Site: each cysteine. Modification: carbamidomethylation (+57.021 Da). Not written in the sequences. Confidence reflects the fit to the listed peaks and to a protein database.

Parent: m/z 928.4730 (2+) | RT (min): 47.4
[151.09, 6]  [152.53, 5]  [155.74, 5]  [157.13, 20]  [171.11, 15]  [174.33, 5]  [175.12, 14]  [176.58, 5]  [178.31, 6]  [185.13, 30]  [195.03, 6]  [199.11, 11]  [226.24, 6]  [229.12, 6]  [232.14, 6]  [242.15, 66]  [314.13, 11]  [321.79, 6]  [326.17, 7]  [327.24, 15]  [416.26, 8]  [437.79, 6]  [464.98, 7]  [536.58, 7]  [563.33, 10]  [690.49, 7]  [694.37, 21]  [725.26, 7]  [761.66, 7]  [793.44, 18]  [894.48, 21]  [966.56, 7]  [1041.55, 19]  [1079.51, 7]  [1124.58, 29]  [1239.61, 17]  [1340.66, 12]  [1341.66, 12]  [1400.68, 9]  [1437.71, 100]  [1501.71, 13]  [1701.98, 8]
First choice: ALGIPTDM(+15.99)FTVMFAIGR
Confidence: 0.99
Formula: C84H134N20O23S2; Theoretical neutral mass: 1854.9372 Da; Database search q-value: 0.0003; Taxon: Flavobacterium johnsoniae; Observed mass: 1854.931 Da
Annotation: 175.12 [y1], 232.14 [y2], 416.26 [y4], 563.33 [y5], 694.37 [y6], 793.44 [y7], 894.48 [y8], 1041.55 [y9], 1501.71 [y13], 185.13 [b2], 242.15 [b3], 1124.58 [y10-CH4SO], 1239.61 [y11-CH4SO], 1340.66 [y12-CH4SO], 1437.71 [y13-CH4SO], 157.13 [a2], 171.11 [internal LG], 199.11 [internal PT], 314.13 [internal PTD], 1341.66 [y12-CH4SO iso1]

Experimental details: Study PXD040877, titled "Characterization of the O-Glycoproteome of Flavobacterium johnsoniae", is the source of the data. The sample was obtained from Flavobacterium johnsoniae UW101. Sample details: strain: UW101; material: soluble fraction; extract: SDS-PAGE gel bands, trypsin digest. enzyme=trypsin. The spectra were recorded on Orbitrap Fusion Lumos.